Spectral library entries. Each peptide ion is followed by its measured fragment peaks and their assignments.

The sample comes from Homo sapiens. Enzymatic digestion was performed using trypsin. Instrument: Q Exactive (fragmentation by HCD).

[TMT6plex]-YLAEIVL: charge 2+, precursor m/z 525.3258
132.102=0.04 y1+
175.108=0.04
230.170=0.13 intact tag
231.171=0.04 y2+
274.177=0.01
329.239=0.01
365.239=0.05 a1+
393.234=0.15 b1+
476.308=0.01
478.323=0.03 a2+
506.318=0.21 b2+
549.360=0.01 a3+
577.356=0.34 b3+
678.403=0.20 a4+
705.398=0.04
706.398=1.00 b4+
760.456=0.02
791.490=0.06 a5+
819.483=0.13 b5+
Est. probability: 99%

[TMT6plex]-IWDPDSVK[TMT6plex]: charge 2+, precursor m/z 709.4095
120.081=0.05
133.043=0.02
136.076=0.05
155.081=0.04
159.092=0.03 Imm-W
173.092=0.04
173.149=0.04
175.119=0.04
176.160=0.06
183.076=0.04
186.153=0.04
187.108=0.01 internal SV
188.160=0.07
207.113=0.01
212.103=0.02
213.087=0.02 internal DP
218.150=0.01
229.167=0.02
230.170=1.00 intact tag
244.093=0.02
248.180=0.16
282.108=0.01 internal PDS-H2O
296.106=0.05
300.119=0.03 internal PDS
301.208=0.01
309.119=0.03
315.260=0.26 a1+
324.101=0.01
342.270=0.01
343.254=0.34 b1+
355.125=0.05
365.240=0.02
376.276=0.43 y1+
381.176=0.02
389.760=0.02
473.328=0.03
475.342=0.05 y2+
477.324=0.01
495.766=0.02
501.339=0.04 a2+
529.333=0.07 b2+
551.809=0.02
552.308=0.02
562.376=0.36 y3+
572.374=0.04
586.410=0.01
616.331=0.04
620.338=0.02
643.355=0.01
644.361=0.69 b3+
660.894=0.02
677.403=0.04 y4+
691.397=0.04
756.445=0.04 y5-H2O+
773.453=0.03
774.456=0.70 y5+
856.440=0.11 b5+
889.482=0.06 y6+
943.474=0.03 b6+
1075.559=0.09 y7+
1188.643=0.01
1220.186=0.01
1259.679=0.10
1263.689=0.11
Est. probability: 99%